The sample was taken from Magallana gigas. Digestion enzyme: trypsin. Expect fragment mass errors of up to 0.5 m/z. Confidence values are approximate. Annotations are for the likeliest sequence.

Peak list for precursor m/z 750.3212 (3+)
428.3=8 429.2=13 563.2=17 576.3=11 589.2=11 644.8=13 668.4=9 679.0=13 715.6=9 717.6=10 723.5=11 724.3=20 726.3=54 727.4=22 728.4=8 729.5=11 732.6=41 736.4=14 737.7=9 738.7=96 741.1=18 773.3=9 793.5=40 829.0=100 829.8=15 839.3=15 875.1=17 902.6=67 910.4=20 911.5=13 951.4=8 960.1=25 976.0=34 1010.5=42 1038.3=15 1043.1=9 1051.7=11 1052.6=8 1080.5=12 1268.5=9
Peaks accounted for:
y(8)	951.4
y(9) +E	1080.5
y(11)++ +YI	679.0
y(12)++ +D	736.4
y(13)++ +N	793.5
y(14)++ +A	829.0
y(15)++ +F	902.6
y(16)++ +D	960.1
y(17)++ +T	1010.5
b(4)-H2O	428.3
b(4)-NH3	429.2
b(18)-H2O++	1043.1
b(5)-NH3 or b(10)-H2O++	576.3
Leading candidate: QTTDFANDYIEDEDDKMAK (prob. 0.99)
Modifications: none | Calculated mass: 2247.9478 Da | Precursor mass error: -2.7 ppm | Intensity explained: 41% | Bonds covered: 9 of 18 | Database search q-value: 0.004 | Measured neutral mass: 2247.942 Da | Stretches of unproven order: Q1-T2, Y9-I10, D12-K19